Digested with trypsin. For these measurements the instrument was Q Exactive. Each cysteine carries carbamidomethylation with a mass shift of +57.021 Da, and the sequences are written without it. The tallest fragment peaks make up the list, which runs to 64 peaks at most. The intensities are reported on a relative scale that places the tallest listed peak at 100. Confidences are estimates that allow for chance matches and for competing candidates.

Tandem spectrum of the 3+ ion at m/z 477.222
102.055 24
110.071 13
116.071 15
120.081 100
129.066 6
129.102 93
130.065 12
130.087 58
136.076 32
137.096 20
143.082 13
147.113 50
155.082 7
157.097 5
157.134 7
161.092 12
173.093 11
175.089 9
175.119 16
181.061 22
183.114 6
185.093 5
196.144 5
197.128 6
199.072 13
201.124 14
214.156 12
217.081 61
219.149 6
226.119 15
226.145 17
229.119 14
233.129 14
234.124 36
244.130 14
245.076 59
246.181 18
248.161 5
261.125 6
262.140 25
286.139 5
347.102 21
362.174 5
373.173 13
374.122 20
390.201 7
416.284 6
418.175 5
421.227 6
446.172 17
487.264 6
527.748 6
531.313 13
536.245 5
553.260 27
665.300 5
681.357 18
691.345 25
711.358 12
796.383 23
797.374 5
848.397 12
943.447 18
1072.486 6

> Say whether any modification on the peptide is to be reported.
No, nothing to report.

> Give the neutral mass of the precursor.
Neutral mass: 1428.644 Da; formula: (m/z − 1.00728) × 3.

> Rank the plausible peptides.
{"IDEEFDKYQDK": "99%"}

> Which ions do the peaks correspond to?
imm E 102.055
imm F 120.081
y1-H2O 129.102
y1-NH3 130.087
imm Y 136.076
y1 147.113
a2 201.124
b2 229.119
y2-H2O 244.130
y2 262.140
y3-NH3 373.173
internal DEE 374.122
y3 390.201
y8-H2O(2+) 527.748
y4 553.260
y5 681.357
y6 796.383
y7 943.447
y8 1072.486

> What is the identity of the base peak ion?
The ion imm F accounts for m/z 120.081: the immonium ion of phenylalanine.

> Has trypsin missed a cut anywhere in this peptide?
1 missed, following K7.

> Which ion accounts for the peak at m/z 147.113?
The peak at m/z 147.113 is the ion y1, which here means the last residue (K), charge 1+.